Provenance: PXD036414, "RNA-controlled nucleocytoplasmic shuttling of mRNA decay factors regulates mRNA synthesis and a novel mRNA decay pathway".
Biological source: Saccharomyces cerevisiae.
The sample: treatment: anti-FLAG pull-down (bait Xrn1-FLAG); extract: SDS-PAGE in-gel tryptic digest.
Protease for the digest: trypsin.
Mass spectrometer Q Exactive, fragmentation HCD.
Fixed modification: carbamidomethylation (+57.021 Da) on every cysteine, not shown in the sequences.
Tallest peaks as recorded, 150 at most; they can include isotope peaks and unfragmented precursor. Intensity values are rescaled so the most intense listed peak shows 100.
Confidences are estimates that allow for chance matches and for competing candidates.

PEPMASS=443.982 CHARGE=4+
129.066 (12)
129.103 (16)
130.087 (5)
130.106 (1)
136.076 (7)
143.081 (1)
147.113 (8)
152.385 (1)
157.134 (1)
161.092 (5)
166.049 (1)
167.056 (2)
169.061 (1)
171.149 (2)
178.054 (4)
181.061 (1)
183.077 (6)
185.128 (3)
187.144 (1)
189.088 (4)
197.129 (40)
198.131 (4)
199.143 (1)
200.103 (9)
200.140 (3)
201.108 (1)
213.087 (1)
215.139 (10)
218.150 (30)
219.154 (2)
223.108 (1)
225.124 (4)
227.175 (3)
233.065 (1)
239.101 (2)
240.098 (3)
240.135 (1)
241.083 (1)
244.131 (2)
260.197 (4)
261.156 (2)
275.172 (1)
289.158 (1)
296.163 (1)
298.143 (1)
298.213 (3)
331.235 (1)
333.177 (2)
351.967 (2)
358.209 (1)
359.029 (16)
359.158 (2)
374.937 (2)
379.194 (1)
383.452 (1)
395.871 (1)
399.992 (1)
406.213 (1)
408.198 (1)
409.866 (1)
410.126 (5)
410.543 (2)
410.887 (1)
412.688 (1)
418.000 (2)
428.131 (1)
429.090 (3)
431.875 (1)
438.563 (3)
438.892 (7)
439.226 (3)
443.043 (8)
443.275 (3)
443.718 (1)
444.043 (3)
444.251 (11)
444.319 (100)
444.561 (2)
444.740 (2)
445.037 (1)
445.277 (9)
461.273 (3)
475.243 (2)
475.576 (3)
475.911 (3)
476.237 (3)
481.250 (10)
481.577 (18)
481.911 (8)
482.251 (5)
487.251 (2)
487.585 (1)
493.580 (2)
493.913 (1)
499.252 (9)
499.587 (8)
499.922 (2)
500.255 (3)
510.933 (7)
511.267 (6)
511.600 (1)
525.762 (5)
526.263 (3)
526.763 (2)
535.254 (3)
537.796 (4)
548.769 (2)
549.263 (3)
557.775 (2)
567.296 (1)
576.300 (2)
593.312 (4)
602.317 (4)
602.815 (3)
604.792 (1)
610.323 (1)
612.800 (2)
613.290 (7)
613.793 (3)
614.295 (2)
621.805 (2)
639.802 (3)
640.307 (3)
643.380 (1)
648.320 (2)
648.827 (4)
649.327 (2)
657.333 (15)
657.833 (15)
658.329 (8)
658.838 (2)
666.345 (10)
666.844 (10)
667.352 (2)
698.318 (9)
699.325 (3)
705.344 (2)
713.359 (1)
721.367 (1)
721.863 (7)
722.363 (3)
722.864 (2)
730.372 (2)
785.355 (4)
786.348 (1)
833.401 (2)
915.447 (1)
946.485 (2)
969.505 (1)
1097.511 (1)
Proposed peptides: {"EIAQQEKLQEDKDAK": 0.99}
Modifications: none
Chemical formula: C74H125N21O29
Share of listed intensity explained: 29%
Backbone bonds with an ion: 13 of 14
From protein: RNA polymerase-associated protein RTF1 (RTF1, P53064)
Protein positions: 511-525
Precursor neutral mass: 1771.899 Da
Residues the ladder does not order: E1-I2
Identified fragments: 129.103 = y1-H2O | 130.087 = y1-NH3 | 130.106 = y1-H2O 13C | 147.113 = y1 | 200.140 = y2-H2O | 215.139 = a2 | 218.150 = y2 | 219.154 = y2 13C | 225.124 = b2-H2O | 296.163 = b3-H2O | 333.177 = y3 | 359.158 = internal DKD | 383.452 = y13^4 | 408.198 = y7-H2O^2 | 461.273 = y4 | 487.251 = y12^3 | 487.585 = y12^3 13C | 510.933 = y13^3 | 511.267 = y13^3 13C | 511.600 = y13^3 13C2 | 537.796 = y9^2 | 576.300 = y5 | 593.312 = y10-H2O^2 | 602.317 = y10^2 | 602.815 = y10^2 13C | 657.333 = y11-H2O^2 | 657.833 = y11-NH3^2 | 658.329 = y11-NH3^2 13C | 666.345 = y11^2 | 666.844 = y11^2 13C | 705.344 = y6 | 721.367 = y12-H2O^2 | 721.863 = y12-NH3^2 | 722.363 = y12-NH3^2 13C | 722.864 = y12-NH3^2 13C2 | 730.372 = y12^2 | 833.401 = y7 | 946.485 = y8